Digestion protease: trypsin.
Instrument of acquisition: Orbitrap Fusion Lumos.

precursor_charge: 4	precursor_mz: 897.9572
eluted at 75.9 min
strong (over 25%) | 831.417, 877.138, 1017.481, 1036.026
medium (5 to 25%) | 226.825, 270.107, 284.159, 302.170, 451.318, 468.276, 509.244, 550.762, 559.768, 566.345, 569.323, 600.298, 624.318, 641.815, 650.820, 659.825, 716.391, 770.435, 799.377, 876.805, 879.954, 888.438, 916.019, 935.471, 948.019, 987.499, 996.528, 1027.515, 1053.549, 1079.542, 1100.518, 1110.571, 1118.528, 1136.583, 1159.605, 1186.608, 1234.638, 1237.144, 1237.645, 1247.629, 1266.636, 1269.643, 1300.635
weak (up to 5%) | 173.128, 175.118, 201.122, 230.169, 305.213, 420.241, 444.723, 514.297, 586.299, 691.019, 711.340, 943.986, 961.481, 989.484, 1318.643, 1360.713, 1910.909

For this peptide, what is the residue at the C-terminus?
Lysine, written K.

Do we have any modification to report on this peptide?
Yes. Present: a TMTpro tag on the N-terminus and a TMTpro tag on K28.

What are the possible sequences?
[TMTpro]-YTFDGETVTLSPSQGVNQLHGGPEGFDK[TMTpro] (0.99)

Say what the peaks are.
173.128 [int. TV-CO], 201.122 [int. TV], 284.159 [int. TVT-H2O], 302.170 [int. TVT], 305.213 [intact tag], 451.318 [y1+], 468.276 [b1+], 566.345 [y2+], 569.323 [b2+], 624.318 [y9++], 691.019 [y17+++], 716.391 [b3+], 770.435 [y4+], 831.417 [b4+], 879.954 [y14++], 888.438 [b5+], 935.471 [y15-NH3++], 943.986 [y15++], 987.499 [y16++], 989.484 [a6+], 996.528 [y6+], 1017.481 [b6+], 1027.515 [y17-NH3++], 1036.026 [y17++], 1053.549 [y7+], 1079.542 [y18++], 1100.518 [b7-H2O+], 1110.571 [y8+], 1118.528 [b7+], 1186.608 [y20++], 1247.629 [y9+], 1300.635 [b9-H2O+], 1318.643 [b9+], 1360.713 [y10+]

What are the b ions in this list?
b1, b2, b3, b4, b5, b6, b7 and b9.

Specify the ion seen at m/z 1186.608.
The peak at m/z 1186.608 belongs to y20++, i.e. the last 20 residues (TLSPSQGVNQLHGGPEGFDK), charge 2+.

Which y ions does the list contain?
y1, y2, y4, y6, y7, y8, y9, y10, y14, y15, y16, y17, y18 and y20.